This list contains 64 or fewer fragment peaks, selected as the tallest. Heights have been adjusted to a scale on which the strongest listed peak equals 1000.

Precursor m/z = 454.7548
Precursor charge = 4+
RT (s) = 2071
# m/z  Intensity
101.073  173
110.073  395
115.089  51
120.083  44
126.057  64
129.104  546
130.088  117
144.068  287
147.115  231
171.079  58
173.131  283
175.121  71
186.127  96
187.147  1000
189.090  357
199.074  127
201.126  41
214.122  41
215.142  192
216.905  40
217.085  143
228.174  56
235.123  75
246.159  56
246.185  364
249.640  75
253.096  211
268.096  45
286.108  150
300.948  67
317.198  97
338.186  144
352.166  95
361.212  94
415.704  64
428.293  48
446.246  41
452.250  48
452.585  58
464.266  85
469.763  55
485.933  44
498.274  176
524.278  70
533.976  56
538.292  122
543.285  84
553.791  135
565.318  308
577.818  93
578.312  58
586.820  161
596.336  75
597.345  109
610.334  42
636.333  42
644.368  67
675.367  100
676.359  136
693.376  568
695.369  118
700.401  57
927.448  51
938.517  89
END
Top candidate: DTSLKVPHGGGGIVHDVK (firm, 99%)
Molecular formula: C79H130N24O25 | Calculated mass: 1814.9639 Da | Error: +14.4 ppm | Share of listed intensity explained: 46% | Bonds covered: 11 of 17 | Residues whose order the peaks leave open: D1-T2, S3-L4, K5-V6
Peak identities: 110.073 = Imm-H, 129.104 = y1-H2O, 130.088 = y1-NH3, 147.115 = y1, 189.090 = a2, 199.074 = b2-H2O, 217.085 = b2, 228.174 = y2-H2O, 246.185 = y2, 249.640 = y4 2+, 286.108 = b3-H2O, 352.166 = internal VHD, 361.212 = y3, 428.293 = internal SLKV, 469.763 = y10 2+, 485.933 = b15 3+, 498.274 = y4, 524.278 = b16 3+, 533.976 = y16 3+, 538.292 = y11 2+, 553.791 = b12 2+, 577.818 = y12-H2O 2+, 578.312 = y12-NH3 2+, 586.820 = y12 2+, 597.345 = y5, 610.334 = b13 2+, 644.368 = b6, 700.401 = y14 2+, 938.517 = y10
Probable co-eluting peptide: TLQTFAAR, 2+, precursor 454.26. Ions: 175.121 = y1, 215.142 = b2, 246.159 = y2, 317.198 = y3, 464.266 = y4, 565.318 = y5, 693.376 = y6

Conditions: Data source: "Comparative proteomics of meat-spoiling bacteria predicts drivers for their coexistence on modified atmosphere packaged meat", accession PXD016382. Enzymatic digestion was performed using trypsin. Setup: Q Exactive HF-X, HCD.